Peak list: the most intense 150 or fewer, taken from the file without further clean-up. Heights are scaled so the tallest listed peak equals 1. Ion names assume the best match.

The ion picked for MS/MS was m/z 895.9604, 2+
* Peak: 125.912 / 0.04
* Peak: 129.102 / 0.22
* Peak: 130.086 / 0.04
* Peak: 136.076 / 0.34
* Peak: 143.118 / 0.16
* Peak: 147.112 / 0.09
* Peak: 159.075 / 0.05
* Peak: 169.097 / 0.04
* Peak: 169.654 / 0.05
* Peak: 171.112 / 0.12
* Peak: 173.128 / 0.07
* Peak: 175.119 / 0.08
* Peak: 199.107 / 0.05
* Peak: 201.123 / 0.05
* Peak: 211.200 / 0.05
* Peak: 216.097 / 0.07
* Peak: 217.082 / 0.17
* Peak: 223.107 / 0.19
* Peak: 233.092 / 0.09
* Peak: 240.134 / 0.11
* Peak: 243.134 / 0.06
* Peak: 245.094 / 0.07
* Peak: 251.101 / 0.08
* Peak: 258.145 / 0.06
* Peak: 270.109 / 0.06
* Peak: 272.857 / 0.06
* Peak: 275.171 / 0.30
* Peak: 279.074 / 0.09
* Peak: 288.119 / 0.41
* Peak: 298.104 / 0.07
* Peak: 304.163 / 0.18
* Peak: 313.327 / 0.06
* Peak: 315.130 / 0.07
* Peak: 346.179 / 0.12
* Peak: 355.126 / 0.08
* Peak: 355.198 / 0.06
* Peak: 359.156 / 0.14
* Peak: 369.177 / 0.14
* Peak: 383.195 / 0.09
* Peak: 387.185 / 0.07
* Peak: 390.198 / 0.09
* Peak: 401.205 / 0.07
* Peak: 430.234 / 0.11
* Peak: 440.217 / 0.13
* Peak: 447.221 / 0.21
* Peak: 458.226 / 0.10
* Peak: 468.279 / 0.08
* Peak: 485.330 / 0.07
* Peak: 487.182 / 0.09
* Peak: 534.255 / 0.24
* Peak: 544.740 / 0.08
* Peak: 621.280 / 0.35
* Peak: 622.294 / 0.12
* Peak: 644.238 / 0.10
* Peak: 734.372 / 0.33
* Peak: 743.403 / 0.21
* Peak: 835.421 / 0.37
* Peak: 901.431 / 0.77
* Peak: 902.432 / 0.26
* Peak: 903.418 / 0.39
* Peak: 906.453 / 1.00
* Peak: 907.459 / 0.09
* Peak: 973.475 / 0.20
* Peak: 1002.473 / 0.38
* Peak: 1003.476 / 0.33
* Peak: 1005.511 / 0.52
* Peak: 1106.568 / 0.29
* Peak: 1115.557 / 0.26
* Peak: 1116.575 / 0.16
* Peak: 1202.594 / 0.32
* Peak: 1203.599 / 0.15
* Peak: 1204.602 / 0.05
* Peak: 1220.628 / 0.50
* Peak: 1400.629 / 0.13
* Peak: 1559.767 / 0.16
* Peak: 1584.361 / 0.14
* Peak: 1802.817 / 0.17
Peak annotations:
- y1 +K, 147.112
- y3 +GA, 275.171
- y4 +N(+0.98), 390.198
- y5 +G, 447.221
- y6 +S, 534.255
- y7 +S, 621.280
- y8 +L, 734.372
- y9 +T, 835.421
- y10 +A, 906.453
- y11 +V, 1005.511
- y12 +T, 1106.568
- y13 +N, 1220.628
- b2 +AV, 171.112
- b3 +S, 258.145
- b4 +E, 387.185
- b5 +A, 458.226
- y1-H2O, 129.102
- y1-NH3, 130.086
- y2-NH3, 201.123
- y13-H2O, 1202.594
- b3-H2O, 240.134
- b4-H2O, 369.177
- b5-H2O, 440.217
- a2, 143.118
- internal NT, 216.097
- internal SE, 217.082
- internal SEA-H2O, 270.109
- internal SEA, 288.119
- internal SEAL, 401.205
- y10 13C, 907.459
- y13-H2O 13C, 1203.599
- y13-H2O 13C2, 1204.602
Likeliest peptide: AVSEALNTVATLSSGN(+0.98)GAK (0.99)
Modifications: deamidation on N16 | Formula: C74H127N21O30 | Error: +0.3 ppm | Matched intensity: 51% | Bonds covered: 16 of 18 | Taxon: Candida albicans | Measured neutral mass: 1789.906 Da

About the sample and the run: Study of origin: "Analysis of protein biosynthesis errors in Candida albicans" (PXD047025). The sample analysed here came from Candida albicans. Sample details: strain: T0; genotype: wild type; material: cells; medium: YPD; time: exponential phase (OD 1.0-1.5). Proteins were digested with trypsin. Which instrument? Q Exactive.